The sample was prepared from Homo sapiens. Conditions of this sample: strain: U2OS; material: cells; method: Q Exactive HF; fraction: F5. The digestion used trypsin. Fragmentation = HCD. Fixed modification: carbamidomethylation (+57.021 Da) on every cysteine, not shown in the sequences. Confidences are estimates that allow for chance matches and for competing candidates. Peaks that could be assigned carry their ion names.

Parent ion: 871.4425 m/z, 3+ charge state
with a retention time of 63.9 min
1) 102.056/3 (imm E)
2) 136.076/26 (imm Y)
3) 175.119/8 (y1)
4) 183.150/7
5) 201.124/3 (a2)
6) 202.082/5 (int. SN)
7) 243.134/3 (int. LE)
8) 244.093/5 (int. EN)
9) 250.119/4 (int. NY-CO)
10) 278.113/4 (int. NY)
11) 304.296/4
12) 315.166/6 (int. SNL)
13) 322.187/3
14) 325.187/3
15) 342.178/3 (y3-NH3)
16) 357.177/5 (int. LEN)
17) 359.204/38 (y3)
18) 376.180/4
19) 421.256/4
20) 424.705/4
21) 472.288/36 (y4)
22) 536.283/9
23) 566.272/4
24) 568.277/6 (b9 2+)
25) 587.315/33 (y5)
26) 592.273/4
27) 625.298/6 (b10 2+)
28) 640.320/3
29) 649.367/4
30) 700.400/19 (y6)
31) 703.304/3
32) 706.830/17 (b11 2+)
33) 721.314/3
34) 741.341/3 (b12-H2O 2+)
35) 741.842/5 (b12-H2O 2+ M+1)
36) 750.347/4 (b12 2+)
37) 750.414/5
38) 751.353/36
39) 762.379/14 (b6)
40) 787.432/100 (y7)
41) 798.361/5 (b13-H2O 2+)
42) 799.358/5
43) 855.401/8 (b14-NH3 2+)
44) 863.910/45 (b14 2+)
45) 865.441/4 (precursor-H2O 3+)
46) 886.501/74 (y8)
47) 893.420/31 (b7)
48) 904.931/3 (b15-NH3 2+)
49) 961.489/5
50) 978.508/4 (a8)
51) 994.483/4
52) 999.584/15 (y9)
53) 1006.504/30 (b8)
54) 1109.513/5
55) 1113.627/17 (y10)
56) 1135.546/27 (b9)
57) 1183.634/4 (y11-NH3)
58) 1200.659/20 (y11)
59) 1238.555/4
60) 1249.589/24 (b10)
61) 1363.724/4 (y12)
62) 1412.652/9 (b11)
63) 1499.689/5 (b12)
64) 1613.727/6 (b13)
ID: DLYRDVMLENYSNLVSLDLPSR
Assignment confidence: very high, 99%
Modifications: none; Share of listed intensity explained: 85%; From protein: Zinc finger protein 420 (ZNF420, Q8TAQ5); Residues: 29-50; Species: Homo sapiens